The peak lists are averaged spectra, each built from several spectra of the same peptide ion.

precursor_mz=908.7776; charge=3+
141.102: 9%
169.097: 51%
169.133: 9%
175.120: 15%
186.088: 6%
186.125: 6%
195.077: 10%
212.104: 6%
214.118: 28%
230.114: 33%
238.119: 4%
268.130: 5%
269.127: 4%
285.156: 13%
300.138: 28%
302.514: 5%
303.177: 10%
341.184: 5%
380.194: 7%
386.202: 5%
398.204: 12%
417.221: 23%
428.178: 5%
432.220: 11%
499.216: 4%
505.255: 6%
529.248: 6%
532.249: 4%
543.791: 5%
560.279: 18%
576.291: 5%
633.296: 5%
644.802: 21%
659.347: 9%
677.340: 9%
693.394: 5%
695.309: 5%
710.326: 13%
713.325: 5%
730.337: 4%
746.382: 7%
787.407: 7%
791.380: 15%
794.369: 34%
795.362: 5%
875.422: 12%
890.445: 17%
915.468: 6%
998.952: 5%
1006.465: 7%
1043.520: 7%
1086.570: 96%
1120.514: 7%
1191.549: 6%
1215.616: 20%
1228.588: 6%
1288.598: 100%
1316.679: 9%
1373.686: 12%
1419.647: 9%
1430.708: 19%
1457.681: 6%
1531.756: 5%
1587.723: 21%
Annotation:
ion	m/z
y1	175.120
b3-H2O	238.119
y2	303.177
y3	432.220
y4	560.279
y5	659.347
b8-H2O	693.394
y6	787.407
y7	915.468
y18-NH3++	998.952
y8	1043.520
y12	1457.681
Suggested sequence: ASPVSLGVPSEATANN[+0.9840]GQQQQVQEQR 75%; ASPVSLGVPSEATAN[+0.9840]NGQQQQVQEQR 15%
The site of the modification is ambiguous.
Taxon: Escherichia coli

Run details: The sample was obtained from Escherichia coli. The fragmentation method was HCD.